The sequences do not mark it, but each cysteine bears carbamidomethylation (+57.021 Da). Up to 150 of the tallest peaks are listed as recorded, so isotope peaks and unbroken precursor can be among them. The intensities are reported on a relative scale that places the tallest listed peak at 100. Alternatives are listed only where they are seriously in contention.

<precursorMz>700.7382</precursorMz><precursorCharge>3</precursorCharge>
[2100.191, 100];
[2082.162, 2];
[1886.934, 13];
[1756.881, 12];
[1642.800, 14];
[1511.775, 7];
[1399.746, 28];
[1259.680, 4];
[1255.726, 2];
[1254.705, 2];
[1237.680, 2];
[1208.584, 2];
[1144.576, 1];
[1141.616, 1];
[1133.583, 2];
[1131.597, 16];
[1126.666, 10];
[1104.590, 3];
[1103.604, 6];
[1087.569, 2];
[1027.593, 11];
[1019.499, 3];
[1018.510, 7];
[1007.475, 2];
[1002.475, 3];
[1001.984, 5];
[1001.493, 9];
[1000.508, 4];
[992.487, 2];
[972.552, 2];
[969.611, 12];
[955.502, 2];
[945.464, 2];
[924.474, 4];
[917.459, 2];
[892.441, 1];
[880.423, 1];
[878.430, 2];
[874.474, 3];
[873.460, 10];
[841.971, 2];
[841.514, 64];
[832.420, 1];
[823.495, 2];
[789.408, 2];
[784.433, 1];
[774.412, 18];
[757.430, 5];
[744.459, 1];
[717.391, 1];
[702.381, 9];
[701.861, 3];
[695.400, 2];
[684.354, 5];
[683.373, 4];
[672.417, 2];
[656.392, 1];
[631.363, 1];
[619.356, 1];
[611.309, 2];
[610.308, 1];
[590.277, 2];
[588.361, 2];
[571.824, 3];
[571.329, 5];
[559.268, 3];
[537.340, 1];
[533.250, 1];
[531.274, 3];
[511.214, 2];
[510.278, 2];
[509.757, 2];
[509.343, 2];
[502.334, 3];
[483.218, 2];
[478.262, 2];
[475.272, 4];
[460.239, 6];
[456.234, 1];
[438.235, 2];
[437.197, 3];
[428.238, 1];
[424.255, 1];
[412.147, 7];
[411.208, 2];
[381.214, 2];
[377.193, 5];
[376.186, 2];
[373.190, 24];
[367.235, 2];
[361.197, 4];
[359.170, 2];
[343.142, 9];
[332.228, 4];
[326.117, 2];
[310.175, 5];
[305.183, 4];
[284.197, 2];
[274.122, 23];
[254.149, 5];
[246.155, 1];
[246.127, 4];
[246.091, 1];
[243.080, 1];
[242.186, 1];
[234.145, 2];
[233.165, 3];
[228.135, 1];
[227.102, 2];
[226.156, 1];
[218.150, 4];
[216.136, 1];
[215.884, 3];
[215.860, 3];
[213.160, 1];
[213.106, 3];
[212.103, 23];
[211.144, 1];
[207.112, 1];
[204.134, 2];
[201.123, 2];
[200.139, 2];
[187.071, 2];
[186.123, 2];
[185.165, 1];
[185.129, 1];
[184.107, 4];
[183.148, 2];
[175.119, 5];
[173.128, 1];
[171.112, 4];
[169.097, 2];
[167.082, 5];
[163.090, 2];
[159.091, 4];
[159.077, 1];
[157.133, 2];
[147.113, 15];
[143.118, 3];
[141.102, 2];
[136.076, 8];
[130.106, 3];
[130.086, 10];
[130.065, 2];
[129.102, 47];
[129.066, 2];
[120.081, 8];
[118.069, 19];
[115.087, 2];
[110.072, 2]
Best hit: YGRPLLGCTIKPK[Formyl]LGLSAK
Estimated probability: 0.85
Other candidates: other (confidence 0.15)
Mods: formylation on K13 | Calculated mass: 2099.1925 Da | Error: +0.1 ppm | Residues the ladder does not order: Y1-R3, P4-G7, L14-G15
What each peak is: 129.102 y1-H2O, 130.086 y1-NH3, 130.106 y1-H2O 13C, 136.076 imm(Y), 147.113 y1, 200.139 y2-H2O, 201.123 y2-NH3, 218.150 y2, 284.197 internal-LLG, 305.183 y3, 367.235 internal-PK[Formyl]L, 377.193 b3, 424.255 internal-PK[Formyl]LG, 456.234 b4-H2O, 509.757 b9²⁺, 537.340 internal-PK[Formyl]LGL, 588.361 y6, 683.373 b6-NH3, 744.459 y7, 757.430 b7, 823.495 y8-H2O, 841.514 y8, 841.971 b15²⁺, 917.459 b8, 969.611 y9, 1000.508 b9-H2O, 1001.493 b9-NH3, 1018.510 b9, 1103.604 a10, 1131.597 b10, 1259.680 b11, 2100.191 parent

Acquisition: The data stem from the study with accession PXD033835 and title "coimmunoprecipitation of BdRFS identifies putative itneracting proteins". The analysed material came from Brachypodium distachyon. The sample: material: leaf; health: healthy; extract: co-immunoprecipitation eluate, in-gel trypsin digest. Digestion: trypsin. The instrument used was Q Exactive HF. Multiply charged fragments may be listed at their singly charged m/z, since the data were charge-deconvoluted.